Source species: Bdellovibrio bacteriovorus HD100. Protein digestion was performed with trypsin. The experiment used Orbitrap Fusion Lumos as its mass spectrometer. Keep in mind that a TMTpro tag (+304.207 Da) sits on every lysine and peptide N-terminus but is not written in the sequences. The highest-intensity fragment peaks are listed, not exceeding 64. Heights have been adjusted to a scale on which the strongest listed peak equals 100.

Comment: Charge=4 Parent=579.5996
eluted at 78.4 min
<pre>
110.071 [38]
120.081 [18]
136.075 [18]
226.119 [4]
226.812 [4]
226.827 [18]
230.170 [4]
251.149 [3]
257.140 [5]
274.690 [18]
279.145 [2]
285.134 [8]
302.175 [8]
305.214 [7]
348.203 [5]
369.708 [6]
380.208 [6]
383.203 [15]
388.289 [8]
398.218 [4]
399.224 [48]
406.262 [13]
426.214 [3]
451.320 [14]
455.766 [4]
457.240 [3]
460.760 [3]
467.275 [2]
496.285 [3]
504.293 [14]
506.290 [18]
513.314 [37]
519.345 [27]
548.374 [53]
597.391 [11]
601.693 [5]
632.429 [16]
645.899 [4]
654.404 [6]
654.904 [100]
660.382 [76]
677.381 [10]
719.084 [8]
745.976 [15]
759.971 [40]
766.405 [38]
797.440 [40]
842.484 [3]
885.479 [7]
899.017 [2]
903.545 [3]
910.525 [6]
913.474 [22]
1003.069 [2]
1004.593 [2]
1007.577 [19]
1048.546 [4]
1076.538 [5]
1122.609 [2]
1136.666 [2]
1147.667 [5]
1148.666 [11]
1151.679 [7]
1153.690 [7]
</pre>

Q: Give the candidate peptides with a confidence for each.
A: TILEKDPLHFLPQR, probability 99%

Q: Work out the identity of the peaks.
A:
110.07: imm(H)
120.08: imm(F)
226.12: int. PQ
251.15: int. LH
257.14: int. HF-CO
285.13: int. HF
305.21: cleaved tag
348.20: int. PLH
383.20: y3-NH3
398.22: int. LHF
399.22: y6²⁺
406.26: b1
455.77: y7²⁺
496.29: y4-NH3
504.29: y8²⁺
513.31: y4
519.35: b2
597.39: b5²⁺
601.69: b10³⁺
632.43: b3
645.90: b6-H2O²⁺
654.90: b6²⁺
660.38: y5
677.38: int. EKD
759.97: b8²⁺
797.44: y6
842.48: y11²⁺
899.02: y12²⁺
910.53: y7
1007.58: y8
1122.61: y9
Probable second peptide in the scan: GSGPYFYLPK (3+), giving y1 451.32, b3 506.29, y2 548.37, b5 766.41, b6 913.47, b7 1076.54